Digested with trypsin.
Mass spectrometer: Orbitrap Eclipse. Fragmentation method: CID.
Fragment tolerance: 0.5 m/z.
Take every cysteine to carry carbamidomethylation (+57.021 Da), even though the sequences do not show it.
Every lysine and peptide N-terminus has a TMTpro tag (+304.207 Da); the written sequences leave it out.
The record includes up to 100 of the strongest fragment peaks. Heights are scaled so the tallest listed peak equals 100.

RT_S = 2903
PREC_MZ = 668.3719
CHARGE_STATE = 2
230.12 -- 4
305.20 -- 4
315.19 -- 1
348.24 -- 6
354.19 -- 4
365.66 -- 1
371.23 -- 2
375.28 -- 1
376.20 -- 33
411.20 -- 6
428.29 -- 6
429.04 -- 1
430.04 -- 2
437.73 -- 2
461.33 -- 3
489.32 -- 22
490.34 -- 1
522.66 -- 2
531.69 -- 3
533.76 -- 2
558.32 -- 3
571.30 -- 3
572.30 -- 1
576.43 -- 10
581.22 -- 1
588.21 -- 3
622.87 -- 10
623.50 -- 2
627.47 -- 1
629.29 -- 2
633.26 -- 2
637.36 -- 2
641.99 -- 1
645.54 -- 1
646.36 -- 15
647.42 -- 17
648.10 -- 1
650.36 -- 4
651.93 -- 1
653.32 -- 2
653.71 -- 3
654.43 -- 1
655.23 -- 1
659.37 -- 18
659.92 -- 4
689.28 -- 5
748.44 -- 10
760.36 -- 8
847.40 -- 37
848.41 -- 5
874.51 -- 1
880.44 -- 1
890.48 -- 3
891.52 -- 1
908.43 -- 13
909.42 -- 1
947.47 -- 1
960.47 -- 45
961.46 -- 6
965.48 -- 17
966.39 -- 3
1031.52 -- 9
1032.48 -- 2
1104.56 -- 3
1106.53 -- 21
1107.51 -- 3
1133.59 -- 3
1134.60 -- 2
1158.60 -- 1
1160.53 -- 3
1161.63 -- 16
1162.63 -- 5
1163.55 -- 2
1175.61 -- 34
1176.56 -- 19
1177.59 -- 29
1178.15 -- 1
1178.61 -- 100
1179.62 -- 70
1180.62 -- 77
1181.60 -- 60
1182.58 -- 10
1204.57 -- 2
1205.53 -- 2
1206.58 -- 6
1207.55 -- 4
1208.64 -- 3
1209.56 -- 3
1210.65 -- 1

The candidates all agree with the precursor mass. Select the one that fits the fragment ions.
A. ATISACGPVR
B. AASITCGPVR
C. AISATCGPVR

Answer: C
Matches among the b and y ions: 11 for A, 11 for B and 15 for C.

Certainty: 0.99
Fragment assignments: 348.24 a1+, 354.19 y3-NH3+, 376.20 b1+, 411.20 y4-NH3+, 428.29 y4+, 461.33 a2+, 489.32 b2+, 490.34 b2+ iso1, 558.32 b3-H2O+, 571.30 y5-NH3+, 572.30 y5-NH3+ iso1, 576.43 b3+, 588.21 y5+, 629.29 b4-H2O+, 647.42 b4+, 659.37 precursor-H2O++, 689.28 y6+, 748.44 b5+, 760.36 y7+, 847.40 y8+, 848.41 y8+ iso1, 890.48 b6-H2O+, 891.52 b6-H2O+ iso1, 908.43 b6+, 909.42 b6+ iso1, 960.47 y9+, 961.46 y9+ iso1, 965.48 b7+, 966.39 b7+ iso1, 1133.59 a9+, 1161.63 b9+, 1162.63 b9+ iso1